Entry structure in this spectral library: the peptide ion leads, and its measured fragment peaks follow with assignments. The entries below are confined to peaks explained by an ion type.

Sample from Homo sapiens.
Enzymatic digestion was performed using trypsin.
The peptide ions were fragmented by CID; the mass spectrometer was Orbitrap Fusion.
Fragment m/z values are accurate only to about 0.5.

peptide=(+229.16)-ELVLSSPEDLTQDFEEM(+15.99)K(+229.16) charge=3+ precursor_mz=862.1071
376.18 = 92 y1+
523.27 = 67 y2+
571.23 = 77 b3+
652.29 = 98 y3+
653.31 = 30 y3+ isotope
656.91 = 45 b10++
684.42 = 89 b4+
685.37 = 48 b4+ isotope
698.40 = 55 b11-H2O++
707.54 = 100 b11++
762.50 = 30 b12-H2O++
771.36 = 52 b5+ or b12++
781.35 = 72 y4+
829.36 = 37 b13++
907.49 = 22 y13++
928.35 = 36 y5+
929.44 = 27 y5+ isotope
1031.72 = 24 b16++
1043.43 = 78 y6+
1044.37 = 43 y6+ isotope
1084.47 = 20 b8+
1105.20 = 64 b17++
1154.53 = 22 y7-NH3+
1171.45 = 30 y7+
1172.49 = 23 y7+ isotope
1199.45 = 28 b9+
1272.49 = 28 y8+
1312.63 = 46 b10+
1413.66 = 25 b11+
Assignment confidence: 99%

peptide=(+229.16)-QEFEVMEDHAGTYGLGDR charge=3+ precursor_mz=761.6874
487.16 = 9 b2+
517.20 = 16 y5+
523.83 = 36 y10++
581.36 = 14 y11++
634.28 = 9 b3+
678.87 = 5 b9-H2O++
680.30 = 17 y6+
681.31 = 6 y6+ isotope
687.83 = 82 b9++
711.25 = 10 y13++
723.41 = 76 b10++
735.34 = 14 a4+
745.39 = 16 b4-H2O+
751.95 = 21 b11++ or y14-H2O++
755.75 = 41 prec-H2O+++
781.29 = 15 y7+
793.41 = 14 b12-H2O++
802.31 = 7 b12++
820.28 = 10 y8-H2O+
838.30 = 100 y8+
839.30 = 30 y8+ isotope
862.42 = 31 b5+
863.42 = 9 b5+ isotope
874.98 = 13 b13-H2O++
883.98 = 6 b13++
898.96 = 11 y16++
909.41 = 70 y9+
910.39 = 15 y9+ isotope
912.24 = 8 b14++
968.99 = 14 b15++
993.46 = 13 b6+
1055.05 = 50 b17++
1122.48 = 27 b7+
1123.44 = 9 b7+ isotope
1161.50 = 9 y11+
1237.53 = 70 b8+
1238.46 = 21 b8+ isotope
1290.50 = 7 y12+
Assignment confidence: 99%